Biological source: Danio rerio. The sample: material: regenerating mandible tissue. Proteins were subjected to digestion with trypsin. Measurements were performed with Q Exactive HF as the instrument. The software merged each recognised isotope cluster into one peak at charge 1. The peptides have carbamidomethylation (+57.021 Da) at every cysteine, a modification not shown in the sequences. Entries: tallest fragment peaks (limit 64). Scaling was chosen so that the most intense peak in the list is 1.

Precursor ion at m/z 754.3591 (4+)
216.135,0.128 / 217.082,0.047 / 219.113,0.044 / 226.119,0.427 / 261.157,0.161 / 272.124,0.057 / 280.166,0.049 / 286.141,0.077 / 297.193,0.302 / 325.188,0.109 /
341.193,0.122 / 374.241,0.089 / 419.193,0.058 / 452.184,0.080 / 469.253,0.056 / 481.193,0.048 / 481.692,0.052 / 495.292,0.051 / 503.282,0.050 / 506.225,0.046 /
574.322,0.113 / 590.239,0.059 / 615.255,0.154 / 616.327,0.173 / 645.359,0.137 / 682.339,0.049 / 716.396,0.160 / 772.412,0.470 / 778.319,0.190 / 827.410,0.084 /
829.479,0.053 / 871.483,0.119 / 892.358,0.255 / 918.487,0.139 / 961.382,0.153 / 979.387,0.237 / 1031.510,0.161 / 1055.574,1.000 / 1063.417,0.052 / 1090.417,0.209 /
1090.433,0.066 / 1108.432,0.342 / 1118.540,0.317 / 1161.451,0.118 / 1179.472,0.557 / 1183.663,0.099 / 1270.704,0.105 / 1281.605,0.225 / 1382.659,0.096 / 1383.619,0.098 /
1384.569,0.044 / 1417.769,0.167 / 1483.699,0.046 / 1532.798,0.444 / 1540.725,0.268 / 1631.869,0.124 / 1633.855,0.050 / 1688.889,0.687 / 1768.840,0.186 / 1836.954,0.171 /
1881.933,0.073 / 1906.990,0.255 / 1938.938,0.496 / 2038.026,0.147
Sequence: DAQHYYNSEAFGVDFSKPEIAAAEINK, probability 0.99
Calculated mass: 3013.4094 Da; Mass error: -0.7 ppm; Share of listed intensity explained: 59%; Cleavages seen: 21 of 26; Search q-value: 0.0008
Fragment assignments:
261.16  y(2)
374.24  y(3)
503.28  y(4)
574.32  y(5)
645.36  y(6)
716.40  y(7)
829.48  y(8)
1055.57  y(10)
1183.66  y(11)
1270.70  y(12)
1417.77  y(13)
1532.80  y(14)
1631.87  y(15)
1688.89  y(16)
918.49  y(17)(2+)
1906.99  y(18)
452.18  b(4)
615.26  b(5)
778.32  b(6)
892.36  b(7)
979.39  b(8)
1108.43  b(9)
1179.47  b(10)
590.24  b(10)(2+)
961.38  b(8)-H2O
481.19  b(8)-H2O(2+)
481.69  b(8)-NH3(2+)
1090.42  b(9)-H2O
1161.45  b(10)-H2O
216.14  internal SK
217.08  internal SE
219.11  internal AF
272.12  internal GVD
419.19  internal FGVD